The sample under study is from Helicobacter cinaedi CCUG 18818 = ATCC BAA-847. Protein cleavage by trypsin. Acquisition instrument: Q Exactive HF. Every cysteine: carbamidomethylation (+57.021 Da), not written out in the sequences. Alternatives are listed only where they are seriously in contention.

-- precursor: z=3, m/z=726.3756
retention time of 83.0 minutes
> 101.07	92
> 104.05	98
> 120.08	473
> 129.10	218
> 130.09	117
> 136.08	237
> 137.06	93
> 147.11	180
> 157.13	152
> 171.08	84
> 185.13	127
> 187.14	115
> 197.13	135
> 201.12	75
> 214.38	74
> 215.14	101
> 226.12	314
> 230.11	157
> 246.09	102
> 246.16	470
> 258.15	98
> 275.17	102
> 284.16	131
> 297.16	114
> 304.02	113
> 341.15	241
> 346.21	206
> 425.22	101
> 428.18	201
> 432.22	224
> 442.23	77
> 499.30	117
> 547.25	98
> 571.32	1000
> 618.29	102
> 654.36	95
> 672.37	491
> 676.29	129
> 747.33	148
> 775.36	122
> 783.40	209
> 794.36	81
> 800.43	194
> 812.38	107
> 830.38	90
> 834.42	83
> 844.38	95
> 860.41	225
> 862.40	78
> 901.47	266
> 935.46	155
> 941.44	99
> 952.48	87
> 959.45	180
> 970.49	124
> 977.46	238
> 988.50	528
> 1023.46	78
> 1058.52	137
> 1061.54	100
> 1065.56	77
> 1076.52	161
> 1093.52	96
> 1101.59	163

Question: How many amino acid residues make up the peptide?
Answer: Number of residues: 20.

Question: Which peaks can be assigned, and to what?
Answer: {"Imm-Q": 101.07, "Imm-F": 120.08, "y1-H2O": 129.10, "y1-NH3": 130.09, "y1": 147.11, "a2": 187.14, "b2-H2O": 197.13, "IS internal": 201.12, "b2": 215.14, "PQ internal": 226.12, "TQ internal": 230.11, "y2-NH3": 258.15, "y2": 275.17, "b3-H2O": 284.16, "PQA internal": 297.16, "PQD internal": 341.15, "y3": 346.21, "PQAQ internal": 425.22, "SPQD internal": 428.18, "y8-H2O++": 442.23, "y5": 571.32, "y6-H2O": 654.36, "y6": 672.37, "y7-NH3": 783.40, "y7": 800.43, "b8-H2O": 812.38, "b8": 830.38, "y8": 901.47, "b9-H2O": 959.45, "y9-H2O": 970.49, "b9": 977.46, "y9": 988.50, "b10-H2O": 1058.52, "b10": 1076.52, "y10": 1101.59}

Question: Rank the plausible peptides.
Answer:
- LTSPQDSTFVISTQTPQAQK - 99%

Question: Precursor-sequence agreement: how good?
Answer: The theoretical m/z is 726.3743, which gives an error of +1.7 ppm.

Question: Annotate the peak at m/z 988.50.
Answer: The peak at m/z 988.50 comes from y9, that is, the last 9 residues (STQTPQAQK), charge 1+.

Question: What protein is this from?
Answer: P-type Zn(2+) transporter (HCBAA847_0396, A0AAI8ML83), residues 102 to 121 (other genes whose proteins hold it: 1).

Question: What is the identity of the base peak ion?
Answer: Peak at m/z 571.32, assigned y5: the last 5 residues (PQAQK), charge 1+.